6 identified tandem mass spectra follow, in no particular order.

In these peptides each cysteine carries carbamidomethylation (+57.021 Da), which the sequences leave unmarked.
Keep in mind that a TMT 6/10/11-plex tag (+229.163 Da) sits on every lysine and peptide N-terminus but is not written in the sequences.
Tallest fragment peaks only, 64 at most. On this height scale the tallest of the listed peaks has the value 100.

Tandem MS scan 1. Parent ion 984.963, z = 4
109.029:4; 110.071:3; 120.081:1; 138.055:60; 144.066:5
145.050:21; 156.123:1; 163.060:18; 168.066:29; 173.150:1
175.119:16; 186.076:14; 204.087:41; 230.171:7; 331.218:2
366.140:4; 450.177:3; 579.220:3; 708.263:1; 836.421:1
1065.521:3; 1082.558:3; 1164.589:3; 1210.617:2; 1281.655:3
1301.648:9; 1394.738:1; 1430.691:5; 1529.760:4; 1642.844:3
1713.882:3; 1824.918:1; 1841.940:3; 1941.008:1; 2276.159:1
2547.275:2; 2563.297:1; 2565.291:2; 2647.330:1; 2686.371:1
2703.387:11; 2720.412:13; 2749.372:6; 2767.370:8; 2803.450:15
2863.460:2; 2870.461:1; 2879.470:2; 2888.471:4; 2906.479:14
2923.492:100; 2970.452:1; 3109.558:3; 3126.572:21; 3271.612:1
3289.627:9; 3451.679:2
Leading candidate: TN(HexNAc2Hex5)STFVQALVEHVKEECDR, probability 90%
Backbone bonds with an ion: 15 of 18
Ions assigned:
imm H 110.07
imm F 120.08
ox HexNAc fragment 138.06
ox HexNAc fragment 144.07
ox HexNAc-2H2O 168.07
y1 175.12
ox HexNAc-H2O 186.08
ox HexNAc 204.09
tag ion 230.17
b1 331.22
ox HexHexNAc 366.14
y3 450.18
y4 579.22
y5 708.26
y6 1065.52
y7 1164.59
y8 1301.65
y9 1430.69
y10 1529.76
y11 1642.84
y12 1713.88
y13-NH3 1824.92
y13 1841.94
y14 1941.01
y17 2276.16
Y0 2720.41
Y1 2923.49
Y2 3126.57

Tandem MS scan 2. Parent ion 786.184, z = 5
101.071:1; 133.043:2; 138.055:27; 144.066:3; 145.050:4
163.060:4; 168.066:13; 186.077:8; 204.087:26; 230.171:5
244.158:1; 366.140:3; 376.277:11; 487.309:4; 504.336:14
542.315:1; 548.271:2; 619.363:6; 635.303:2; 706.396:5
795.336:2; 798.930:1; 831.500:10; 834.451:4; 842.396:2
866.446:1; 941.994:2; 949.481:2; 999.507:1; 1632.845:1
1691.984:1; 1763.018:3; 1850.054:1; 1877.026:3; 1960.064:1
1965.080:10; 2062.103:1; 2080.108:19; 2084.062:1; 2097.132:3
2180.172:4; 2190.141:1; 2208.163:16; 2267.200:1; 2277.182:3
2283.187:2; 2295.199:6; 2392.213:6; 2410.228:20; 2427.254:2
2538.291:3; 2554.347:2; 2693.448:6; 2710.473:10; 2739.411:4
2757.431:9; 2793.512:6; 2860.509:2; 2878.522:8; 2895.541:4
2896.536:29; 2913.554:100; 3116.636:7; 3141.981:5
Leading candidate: EKDVN(HexNAc2Hex5)KSASDDQSDQK, probability 90%
Backbone bonds with an ion: 7 of 15
Ions assigned:
imm Q 101.07
ox HexNAc fragment 138.06
ox HexNAc fragment 144.07
ox HexNAc-2H2O 168.07
ox HexNAc-H2O 186.08
ox HexNAc 204.09
tag ion 230.17
y2-NH3²⁺ 244.16
ox HexHexNAc 366.14
y1 376.28
y2-NH3 487.31
y2 504.34
y3 619.36
y4 706.40
b3 831.50
y5 834.45
y6 949.48
b11 1877.03
Y0 2710.47
Y1 2913.55
Y2 3116.64

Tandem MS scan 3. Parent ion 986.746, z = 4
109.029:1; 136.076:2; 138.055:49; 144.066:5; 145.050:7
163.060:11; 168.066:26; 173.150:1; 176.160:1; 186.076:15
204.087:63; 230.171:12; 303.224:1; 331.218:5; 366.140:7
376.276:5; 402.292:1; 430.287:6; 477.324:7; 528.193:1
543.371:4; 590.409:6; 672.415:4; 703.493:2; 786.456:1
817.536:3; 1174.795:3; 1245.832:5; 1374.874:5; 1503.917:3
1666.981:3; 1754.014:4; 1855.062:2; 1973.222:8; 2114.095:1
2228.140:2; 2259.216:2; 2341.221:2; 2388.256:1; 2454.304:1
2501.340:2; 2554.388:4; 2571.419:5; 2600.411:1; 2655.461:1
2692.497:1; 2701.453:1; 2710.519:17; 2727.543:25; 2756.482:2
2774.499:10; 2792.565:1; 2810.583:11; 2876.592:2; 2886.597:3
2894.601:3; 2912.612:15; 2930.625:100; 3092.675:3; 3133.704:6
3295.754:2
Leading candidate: TVLEN(HexNAc2Hex5)STSYEEAKNLLTK, probability 90%
Backbone bonds with an ion: 17 of 17
Ions assigned:
imm Y 136.08
ox HexNAc fragment 138.06
ox HexNAc fragment 144.07
ox HexNAc-2H2O 168.07
ox HexNAc-H2O 186.08
ox HexNAc 204.09
tag ion 230.17
a1 303.22
b1 331.22
ox HexHexNAc 366.14
y1 376.28
a2 402.29
b2 430.29
y2 477.32
ox Hex2HexNAc 528.19
b3 543.37
y3 590.41
b4 672.42
y4 703.49
b5 786.46
y5 817.54
y6 1174.80
y7 1245.83
y8 1374.87
y9 1503.92
y10 1666.98
y11 1754.01
y12 1855.06
Y0 2727.54
Y1 2930.63
Y2 3133.70
Y3 3295.75

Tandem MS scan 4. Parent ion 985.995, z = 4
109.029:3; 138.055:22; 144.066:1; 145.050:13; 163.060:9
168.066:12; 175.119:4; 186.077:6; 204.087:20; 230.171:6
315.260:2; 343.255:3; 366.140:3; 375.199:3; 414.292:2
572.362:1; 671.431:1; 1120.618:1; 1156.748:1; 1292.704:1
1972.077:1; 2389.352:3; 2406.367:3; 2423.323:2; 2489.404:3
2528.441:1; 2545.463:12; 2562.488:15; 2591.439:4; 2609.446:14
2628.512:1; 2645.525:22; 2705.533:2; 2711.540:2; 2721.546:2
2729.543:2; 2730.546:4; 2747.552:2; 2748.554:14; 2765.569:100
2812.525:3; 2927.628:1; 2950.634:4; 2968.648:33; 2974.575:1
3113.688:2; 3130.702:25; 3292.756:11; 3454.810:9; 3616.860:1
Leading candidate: IASAVQKN(HexNAc2Hex6)ATSTKAEAER, probability 90%
Backbone bonds with an ion: 9 of 17
Ions assigned:
ox HexNAc fragment 138.06
ox HexNAc fragment 144.07
ox HexNAc-2H2O 168.07
y1 175.12
ox HexNAc-H2O 186.08
ox HexNAc 204.09
tag ion 230.17
a1 315.26
b1 343.26
ox HexHexNAc 366.14
y3 375.20
b2 414.29
b4 572.36
b5 671.43
y8 1120.62
b7 1156.75
y10 1292.70
Y0 2562.49
Y1 2765.57
Y2 2968.65
Y3 3130.70
Y4 3292.76
Y5 3454.81

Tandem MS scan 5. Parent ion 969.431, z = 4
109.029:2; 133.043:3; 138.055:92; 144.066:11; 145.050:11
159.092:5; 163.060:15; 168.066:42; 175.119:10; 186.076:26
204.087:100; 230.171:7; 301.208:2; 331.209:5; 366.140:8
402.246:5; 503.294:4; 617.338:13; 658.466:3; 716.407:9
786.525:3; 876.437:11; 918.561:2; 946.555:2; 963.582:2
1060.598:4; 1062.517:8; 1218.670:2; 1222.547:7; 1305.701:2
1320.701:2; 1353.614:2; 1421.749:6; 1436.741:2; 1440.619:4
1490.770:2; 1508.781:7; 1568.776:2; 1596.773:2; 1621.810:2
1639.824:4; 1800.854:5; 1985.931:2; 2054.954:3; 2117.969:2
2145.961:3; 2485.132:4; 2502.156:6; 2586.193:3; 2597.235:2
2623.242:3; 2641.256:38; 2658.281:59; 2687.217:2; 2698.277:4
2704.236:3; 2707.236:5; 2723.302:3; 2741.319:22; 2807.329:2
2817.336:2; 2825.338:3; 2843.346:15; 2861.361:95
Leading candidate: AKQCN(HexNAc2Hex5)GTSMCWCVNTAGVR, probability 90%
Backbone bonds with an ion: 16 of 18
Ions assigned:
imm C(cam) 133.04
ox HexNAc fragment 138.06
ox HexNAc fragment 144.07
imm W 159.09
ox HexNAc-2H2O 168.07
y1 175.12
ox HexNAc-H2O 186.08
ox HexNAc 204.09
tag ion 230.17
b1 301.21
y3 331.21
ox HexHexNAc 366.14
y4 402.25
y5 503.29
y6 617.34
b2 658.47
y7 716.41
b3 786.53
y8 876.44
a4 918.56
b4 946.56
b5 1060.60
y9 1062.52
b7 1218.67
y10 1222.55
b8 1305.70
b9 1436.74
y12 1440.62
a10 1568.78
b10 1596.77
Y0 2658.28
Y1 2861.36

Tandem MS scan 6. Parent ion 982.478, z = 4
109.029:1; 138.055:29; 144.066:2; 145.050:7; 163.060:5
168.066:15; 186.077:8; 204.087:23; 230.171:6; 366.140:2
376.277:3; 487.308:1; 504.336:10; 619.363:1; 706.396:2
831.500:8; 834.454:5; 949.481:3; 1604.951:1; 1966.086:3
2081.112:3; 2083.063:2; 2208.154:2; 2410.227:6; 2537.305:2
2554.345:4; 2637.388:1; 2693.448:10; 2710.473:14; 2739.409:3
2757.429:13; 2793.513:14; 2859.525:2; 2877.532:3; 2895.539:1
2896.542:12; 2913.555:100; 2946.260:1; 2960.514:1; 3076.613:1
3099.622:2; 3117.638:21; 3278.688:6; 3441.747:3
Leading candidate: EKDVN(HexNAc2Hex5)KSASDDQSDQK, probability 90%
Backbone bonds with an ion: 7 of 15
Ions assigned:
ox HexNAc fragment 138.06
ox HexNAc fragment 144.07
ox HexNAc-2H2O 168.07
ox HexNAc-H2O 186.08
ox HexNAc 204.09
tag ion 230.17
ox HexHexNAc 366.14
y1 376.28
y2-NH3 487.31
y2 504.34
y3 619.36
y4 706.40
b3 831.50
y5 834.45
y6 949.48
Y0 2710.47
Y1 2913.56
Y3 3278.69

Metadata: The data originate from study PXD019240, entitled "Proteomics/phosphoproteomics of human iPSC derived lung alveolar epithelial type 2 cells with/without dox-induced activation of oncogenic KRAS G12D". Organism of origin: Homo sapiens. Enzyme: trypsin. MS used: Q Exactive HF-X. Note that fragments of known charge are reported as if singly charged.